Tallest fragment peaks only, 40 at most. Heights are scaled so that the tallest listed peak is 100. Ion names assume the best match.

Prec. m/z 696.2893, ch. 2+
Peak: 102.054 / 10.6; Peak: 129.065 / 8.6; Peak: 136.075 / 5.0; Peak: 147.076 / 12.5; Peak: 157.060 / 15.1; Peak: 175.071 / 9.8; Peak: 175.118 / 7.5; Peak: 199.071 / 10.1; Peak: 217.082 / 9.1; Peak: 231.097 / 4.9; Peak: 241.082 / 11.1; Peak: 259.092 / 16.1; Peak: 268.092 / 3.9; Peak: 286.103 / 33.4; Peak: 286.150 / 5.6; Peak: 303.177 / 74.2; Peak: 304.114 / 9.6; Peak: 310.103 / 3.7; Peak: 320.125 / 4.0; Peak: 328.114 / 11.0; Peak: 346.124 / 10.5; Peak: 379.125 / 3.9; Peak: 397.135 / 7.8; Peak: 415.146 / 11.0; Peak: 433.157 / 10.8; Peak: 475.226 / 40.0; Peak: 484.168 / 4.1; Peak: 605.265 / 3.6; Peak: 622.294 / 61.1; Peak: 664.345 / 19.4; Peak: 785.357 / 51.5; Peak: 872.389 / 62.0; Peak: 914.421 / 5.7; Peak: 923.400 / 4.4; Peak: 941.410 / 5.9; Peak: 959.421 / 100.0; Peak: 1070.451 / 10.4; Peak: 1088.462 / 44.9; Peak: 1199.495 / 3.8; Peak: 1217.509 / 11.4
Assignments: 175.118: y1, 303.177: y2, 475.226: y4, 622.294: y5, 785.357: y6, 872.389: y7, 959.421: y8, 1088.462: y9, 1217.509: y10, 175.071: b2, 304.114: b3, 433.157: b4, 286.150: y2-NH3, 605.265: y5-NH3, 941.410: y8-H2O, 1070.451: y9-H2O, 1199.495: y10-H2O, 157.060: b2-H2O, 286.103: b3-H2O, 415.146: b4-H2O, 147.076: a2, 199.071: internal-SE-H2O, 217.082: internal-SE, 231.097: internal-EE-CO, 241.082: internal-EE-H2O, 259.092: internal-EE, 320.125: internal-FGD, 328.114: internal-SEE-H2O, 346.124: internal-SEE, 102.054: immonium E, 136.075: immonium Y
First choice: SSEESSYFGDQR
Assignment confidence: 99%
Elemental formula: C57H82N16O25; Monoisotopic mass: 1390.5637 Da; Bonds covered: 9 of 11; Source protein: N-acetyltransferase domain-containing protein (KIW84_074705, A0A9D4ZYH3); Organism: Pisum sativum; Residues the ladder does not order: G9-D10

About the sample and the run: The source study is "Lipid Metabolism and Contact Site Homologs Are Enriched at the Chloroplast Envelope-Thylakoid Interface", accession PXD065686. Organism: Lathyrus oleraceus. Conditions of this sample: material: chloroplast membrane fraction; extract: sucrose gradient membrane fraction, in-gel tryptic digest. Cleavage enzyme: trypsin. The spectra were recorded on Orbitrap Eclipse.